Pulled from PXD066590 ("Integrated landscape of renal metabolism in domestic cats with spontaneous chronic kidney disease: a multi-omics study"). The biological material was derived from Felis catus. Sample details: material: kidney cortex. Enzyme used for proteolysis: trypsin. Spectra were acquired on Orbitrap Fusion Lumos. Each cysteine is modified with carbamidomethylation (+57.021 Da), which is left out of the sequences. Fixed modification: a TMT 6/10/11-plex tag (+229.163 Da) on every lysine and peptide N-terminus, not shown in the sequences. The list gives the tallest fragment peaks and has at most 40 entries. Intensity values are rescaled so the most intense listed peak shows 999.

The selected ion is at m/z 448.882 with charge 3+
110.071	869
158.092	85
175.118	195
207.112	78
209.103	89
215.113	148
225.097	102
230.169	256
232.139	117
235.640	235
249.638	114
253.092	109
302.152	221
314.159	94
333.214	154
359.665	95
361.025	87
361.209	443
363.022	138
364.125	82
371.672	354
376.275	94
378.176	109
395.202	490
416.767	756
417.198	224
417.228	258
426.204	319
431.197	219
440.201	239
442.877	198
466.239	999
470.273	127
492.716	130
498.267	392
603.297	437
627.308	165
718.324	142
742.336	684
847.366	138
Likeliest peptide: MHEDHAYGR
Probability correct: 99%
Competing matches: none in contention
Formula: C54[13C]4H86N17[15N]O17S
Observed mass: 1343.624 Da
Assignments:
ion	m/z
y1	175.118
y2	232.139
y3	395.202
y4	466.239
y5	603.297
y5++	302.152
y6	718.324
y6++	359.665
y7	847.366
y8++	492.716
b1	361.209
b2	498.267
b2++	249.638
b3	627.308
b3++	314.159
b4	742.336
b4++	371.672
b5++	440.201
y1-NH3	158.092
y2-NH3	215.113
y3-NH3	378.176
b5-H2O++	431.197
a1	333.214
a2	470.273
parent-H2O+++	442.877
int(HA)	209.103
int(DH-CO)	225.097
int(DH)	253.092
Imm-H	110.071
intact tag	230.169